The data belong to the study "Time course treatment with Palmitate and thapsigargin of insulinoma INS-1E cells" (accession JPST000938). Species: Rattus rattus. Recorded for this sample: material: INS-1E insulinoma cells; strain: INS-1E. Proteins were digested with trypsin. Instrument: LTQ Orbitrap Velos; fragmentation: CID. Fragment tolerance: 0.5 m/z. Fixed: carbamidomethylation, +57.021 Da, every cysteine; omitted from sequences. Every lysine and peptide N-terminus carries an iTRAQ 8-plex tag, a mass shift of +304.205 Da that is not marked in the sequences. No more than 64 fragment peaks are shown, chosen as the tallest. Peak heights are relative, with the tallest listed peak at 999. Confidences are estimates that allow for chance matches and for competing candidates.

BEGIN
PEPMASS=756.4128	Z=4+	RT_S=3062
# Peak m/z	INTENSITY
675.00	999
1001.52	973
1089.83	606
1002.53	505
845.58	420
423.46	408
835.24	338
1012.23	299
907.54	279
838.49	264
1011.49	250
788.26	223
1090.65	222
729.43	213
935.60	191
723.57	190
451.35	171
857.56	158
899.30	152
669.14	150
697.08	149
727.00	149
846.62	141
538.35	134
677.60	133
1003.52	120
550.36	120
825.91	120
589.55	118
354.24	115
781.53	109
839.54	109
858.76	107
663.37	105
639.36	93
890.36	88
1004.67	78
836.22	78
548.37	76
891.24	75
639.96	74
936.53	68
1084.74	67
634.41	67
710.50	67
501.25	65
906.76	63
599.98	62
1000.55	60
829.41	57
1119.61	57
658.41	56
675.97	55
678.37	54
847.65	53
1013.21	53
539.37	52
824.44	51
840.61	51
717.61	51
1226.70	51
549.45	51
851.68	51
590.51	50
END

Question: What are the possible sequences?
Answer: DDVFGYPQQFEDKPPLSK
Assignment confidence: almost certain
Other possibilities: none

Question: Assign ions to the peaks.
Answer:
423.46  y(5)^2
451.35  y(1)
538.35  y(2)
539.37  y(2) M+1
639.36  y(6)^2
675.00  y(12)^3
697.08  y(7)^2
729.43  y(13)^3
781.53  b(4)
835.24  y(9)^2
838.49  b(5)
839.54  b(5) M+1
845.58  y(5)
846.62  y(5) M+1
899.30  y(10)^2
1001.52  b(6)
1002.53  b(6) M+1
1011.49  y(12)^2
1089.83  b(13)^2
1226.70  b(8)

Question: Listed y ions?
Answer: y1, y2, y5, y6, y7, y9, y10, y12 and y13.